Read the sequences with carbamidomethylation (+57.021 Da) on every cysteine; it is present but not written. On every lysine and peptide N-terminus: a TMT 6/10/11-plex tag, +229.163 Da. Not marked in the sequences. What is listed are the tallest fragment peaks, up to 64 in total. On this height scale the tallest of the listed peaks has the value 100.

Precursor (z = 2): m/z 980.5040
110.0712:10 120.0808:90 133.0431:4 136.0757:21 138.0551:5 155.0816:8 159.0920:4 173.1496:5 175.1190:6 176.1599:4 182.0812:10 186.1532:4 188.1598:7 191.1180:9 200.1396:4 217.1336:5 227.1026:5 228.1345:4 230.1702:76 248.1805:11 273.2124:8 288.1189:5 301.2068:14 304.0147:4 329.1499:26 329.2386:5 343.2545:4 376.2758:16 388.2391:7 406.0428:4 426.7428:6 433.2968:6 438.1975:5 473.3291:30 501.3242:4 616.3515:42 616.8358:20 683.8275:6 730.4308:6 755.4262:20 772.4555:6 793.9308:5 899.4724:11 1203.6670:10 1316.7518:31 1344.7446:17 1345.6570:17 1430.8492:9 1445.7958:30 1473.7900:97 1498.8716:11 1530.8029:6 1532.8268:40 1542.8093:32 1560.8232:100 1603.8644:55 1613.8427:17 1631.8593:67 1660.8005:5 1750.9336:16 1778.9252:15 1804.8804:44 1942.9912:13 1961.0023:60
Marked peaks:
* 120.08 = imm F
* 136.08 = imm Y
* 182.08 = y1
* 200.14 = internal NL-CO
* 228.13 = internal NL
* 230.17 = cleaved tag
* 273.21 = a1
* 288.12 = internal ESA
* 301.21 = b1
* 329.15 = y2
* 388.24 = b2
* 473.33 = a3
* 501.32 = b3
* 616.35 = b4
* 755.43 = b5-NH3
* 772.46 = b5
* 1316.75 = a10
* 1344.74 = b10
* 1445.80 = a11
* 1473.79 = b11
* 1532.83 = a12
* 1542.81 = b12-H2O
* 1560.82 = b12
* 1603.86 = a13
* 1613.84 = b13-H2O
* 1631.86 = b13
* 1750.93 = a14
* 1778.93 = b14
What it could be:
* ASLDRPFTNLESAFY - 0.99
Chemical formula: C87[13C]4H135N20[15N]O27; Protein match: Dolichyl-diphosphooligosaccharide--protein glycosyltransferase subunit 2 (RPN2, P04844); Location: 39-53

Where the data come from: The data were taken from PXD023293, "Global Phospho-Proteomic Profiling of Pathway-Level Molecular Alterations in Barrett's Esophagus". Species of origin: Homo sapiens. Sample details: material: esophageal biopsy; multiplexed: Barrett's esophagus, paired adjacent normal and non-Barrett's control biopsies. Proteins were digested with trypsin. Data acquired on Q Exactive HF-X. Fragment m/z values are singly charged equivalents where a charge could be assigned, and as recorded otherwise.